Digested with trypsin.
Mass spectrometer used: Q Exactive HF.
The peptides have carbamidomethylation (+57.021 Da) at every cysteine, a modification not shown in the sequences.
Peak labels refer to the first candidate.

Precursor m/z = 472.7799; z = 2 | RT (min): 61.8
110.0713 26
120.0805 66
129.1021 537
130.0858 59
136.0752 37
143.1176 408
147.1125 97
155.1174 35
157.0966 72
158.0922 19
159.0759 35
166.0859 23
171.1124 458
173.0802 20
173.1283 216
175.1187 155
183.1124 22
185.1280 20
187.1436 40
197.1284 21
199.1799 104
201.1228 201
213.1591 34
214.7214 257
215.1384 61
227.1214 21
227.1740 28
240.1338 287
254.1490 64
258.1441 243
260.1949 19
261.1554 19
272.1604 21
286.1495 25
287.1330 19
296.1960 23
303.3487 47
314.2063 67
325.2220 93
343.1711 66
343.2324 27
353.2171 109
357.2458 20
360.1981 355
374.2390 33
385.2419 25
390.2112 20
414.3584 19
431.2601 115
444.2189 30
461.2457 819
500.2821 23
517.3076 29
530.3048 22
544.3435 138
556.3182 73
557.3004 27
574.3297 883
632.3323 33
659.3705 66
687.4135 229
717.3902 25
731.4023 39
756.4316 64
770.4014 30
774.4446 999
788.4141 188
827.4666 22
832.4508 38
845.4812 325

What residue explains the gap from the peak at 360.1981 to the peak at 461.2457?
Gap of 101.0476 observed, consistent with residue mass 101.0477 for threonine (T).

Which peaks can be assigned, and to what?
y1 175.1187, y4 360.1981, y5 461.2457, y6 574.3297, y7 687.4135, y8 774.4446, y9 845.4812, b2 171.1124, b3 258.1441, y1-NH3 158.0922, y3-NH3 286.1495, y4-NH3 343.1711, y5-NH3 444.2189, y6-H2O 556.3182, y6-NH3 557.3004, y8-H2O 756.4316, y9-H2O 827.4666, b3-H2O 240.1338, b4-H2O 353.2171, a2 143.1176, internal AS 159.0759, internal SL-CO 173.1283, internal SL-H2O 183.1124, internal IT-CO 187.1436, internal IT-H2O 197.1284, internal LI-CO 199.1799, internal SL 201.1228, internal IT 215.1384, internal LI 227.1740, internal ASL-H2O 254.1490, internal ASL 272.1604, internal TGGA 287.1330, internal SLI-H2O 296.1960, internal SLI 314.2063, internal ASLI 385.2419

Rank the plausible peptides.
VASLITGGAR
Estimated confidence: 0.99

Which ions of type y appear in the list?
y1, y4, y5, y6, y7, y8 and y9.

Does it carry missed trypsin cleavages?
No missed cleavages.

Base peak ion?
m/z 774.4446 is assigned as y8, that is, the last 8 residues (SLITGGAR), charge 1+.

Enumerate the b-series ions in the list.
b2 and b3.